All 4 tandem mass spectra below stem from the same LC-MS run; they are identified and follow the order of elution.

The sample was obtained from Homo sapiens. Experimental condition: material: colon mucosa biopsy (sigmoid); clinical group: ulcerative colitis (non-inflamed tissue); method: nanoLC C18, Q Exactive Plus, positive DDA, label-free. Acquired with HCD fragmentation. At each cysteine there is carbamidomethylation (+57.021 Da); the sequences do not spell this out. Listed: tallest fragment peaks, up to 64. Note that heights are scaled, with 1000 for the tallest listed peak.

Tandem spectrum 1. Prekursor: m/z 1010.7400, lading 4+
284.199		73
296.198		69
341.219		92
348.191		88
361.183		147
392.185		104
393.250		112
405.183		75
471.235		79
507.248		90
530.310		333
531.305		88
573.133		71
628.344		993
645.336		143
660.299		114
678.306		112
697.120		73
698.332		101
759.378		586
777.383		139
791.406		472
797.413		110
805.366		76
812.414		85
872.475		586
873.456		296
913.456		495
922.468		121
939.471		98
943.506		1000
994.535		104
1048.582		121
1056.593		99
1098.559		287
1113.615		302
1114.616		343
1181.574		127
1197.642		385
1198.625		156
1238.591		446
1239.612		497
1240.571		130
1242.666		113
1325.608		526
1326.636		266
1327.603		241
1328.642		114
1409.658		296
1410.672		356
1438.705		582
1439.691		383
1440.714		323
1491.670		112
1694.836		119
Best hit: TTFNSIM[+15.9949]KCDVDIRKDLYANTVLSGGTTMYPGIADR, very likely
Fragment ions:
| m/z | ion |
|---|---|
| 348.191 | int LYA |
| 361.183 | y3+ |
| 392.185 | int DLY |
| 628.344 | y6+ |
| 791.406 | y7+ |
| 913.456 | b15++ |
| 939.471 | b8+ |
| 1181.574 | y11+ |
| 1238.591 | y12+ |
| 1325.608 | y13+ |
| 1438.705 | y14+ |

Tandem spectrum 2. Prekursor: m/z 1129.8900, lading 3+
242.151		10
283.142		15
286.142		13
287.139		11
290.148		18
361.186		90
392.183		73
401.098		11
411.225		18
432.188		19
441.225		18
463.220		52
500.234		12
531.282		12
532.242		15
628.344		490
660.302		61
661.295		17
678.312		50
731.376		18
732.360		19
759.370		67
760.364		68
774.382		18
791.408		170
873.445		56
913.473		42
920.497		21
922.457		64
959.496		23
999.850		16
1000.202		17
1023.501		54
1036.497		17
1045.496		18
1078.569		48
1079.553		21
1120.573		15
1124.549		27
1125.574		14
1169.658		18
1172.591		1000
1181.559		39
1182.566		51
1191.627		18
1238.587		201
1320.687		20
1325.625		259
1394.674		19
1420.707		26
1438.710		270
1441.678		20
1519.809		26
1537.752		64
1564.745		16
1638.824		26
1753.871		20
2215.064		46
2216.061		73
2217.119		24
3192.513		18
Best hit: MKCDIDIRKDLYANNVLSGGTTMYPGIADR, very likely
Fragment ions:
| m/z | ion |
|---|---|
| 242.151 | int GIA |
| 290.148 | y2+ |
| 361.186 | y3+ |
| 392.183 | a3+ |
| 463.220 | int DLYA |
| 628.344 | y6+ |
| 774.382 | y7-NH3+ |
| 791.408 | y7+ |
| 922.457 | y8+ |
| 1023.501 | y9+ |
| 1124.549 | y10+ |
| 1181.559 | y11+ |
| 1182.566 | y11+ M+1 |
| 1238.587 | y12+ |
| 1325.625 | y13+ |
| 1420.707 | y14-H2O+ |
| 1438.710 | y14+ |

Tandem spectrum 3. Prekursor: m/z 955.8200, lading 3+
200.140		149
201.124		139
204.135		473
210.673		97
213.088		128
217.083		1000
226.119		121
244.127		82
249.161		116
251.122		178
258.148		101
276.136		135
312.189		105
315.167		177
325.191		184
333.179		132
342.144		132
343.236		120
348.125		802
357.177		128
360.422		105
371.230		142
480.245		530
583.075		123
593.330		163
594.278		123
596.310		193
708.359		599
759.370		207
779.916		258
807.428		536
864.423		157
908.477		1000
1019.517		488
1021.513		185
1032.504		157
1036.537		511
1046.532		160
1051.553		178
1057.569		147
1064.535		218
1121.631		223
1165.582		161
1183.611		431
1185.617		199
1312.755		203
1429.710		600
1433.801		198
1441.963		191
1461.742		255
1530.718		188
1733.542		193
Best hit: FLKAAEDYGVIKTDMFQTVDLFEGK, very likely
Fragment ions:
| m/z | ion |
|---|---|
| 200.140 | int KA |
| 201.124 | int TV |
| 204.135 | y2+ |
| 217.083 | int TD |
| 276.136 | int FQ |
| 315.167 | y3-H2O+ |
| 333.179 | y3+ |
| 343.236 | int IKT |
| 348.125 | int TDM |
| 480.245 | y4+ |
| 593.330 | y5+ |
| 708.359 | y6+ |
| 807.428 | y7+ |
| 908.477 | y8+ |
| 1019.517 | y9-NH3+ |
| 1021.513 | b18-NH3++ |
| 1036.537 | y9+ |
| 1165.582 | y10-H2O+ |
| 1183.611 | y10+ |
| 1530.718 | y13+ |

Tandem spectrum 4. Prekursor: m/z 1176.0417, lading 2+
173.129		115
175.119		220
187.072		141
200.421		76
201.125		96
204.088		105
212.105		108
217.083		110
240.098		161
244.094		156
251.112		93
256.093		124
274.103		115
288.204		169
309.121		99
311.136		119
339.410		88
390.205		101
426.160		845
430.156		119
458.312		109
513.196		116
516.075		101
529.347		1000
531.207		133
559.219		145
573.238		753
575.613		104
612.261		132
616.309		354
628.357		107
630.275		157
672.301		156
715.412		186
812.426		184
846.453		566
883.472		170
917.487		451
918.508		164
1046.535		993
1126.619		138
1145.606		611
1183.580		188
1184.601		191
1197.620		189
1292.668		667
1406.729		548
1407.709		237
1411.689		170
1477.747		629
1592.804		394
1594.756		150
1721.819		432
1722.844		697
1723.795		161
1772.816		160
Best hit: ADAGDTVEDANFVEAMADAGILR, very likely
Fragment ions:
| m/z | ion |
|---|---|
| 173.129 | int TV-CO |
| 175.119 | y1+ |
| 187.072 | b2+ |
| 201.125 | int TV |
| 217.083 | int DT |
| 240.098 | b3-H2O+ |
| 244.094 | int DAG |
| 256.093 | int GDT-H2O |
| 274.103 | int GDT |
| 288.204 | y2+ |
| 430.156 | b5+ |
| 458.312 | y4+ |
| 513.196 | b6-H2O+ |
| 529.347 | y5+ |
| 531.207 | b6+ |
| 612.261 | b7-H2O+ |
| 630.275 | b7+ |
| 715.412 | y7+ |
| 846.453 | y8+ |
| 917.487 | y9+ |
| 1046.535 | y10+ |
| 1145.606 | y11+ |
| 1292.668 | y12+ |
| 1406.729 | y13+ |
| 1477.747 | y14+ |
| 1721.819 | y16+ |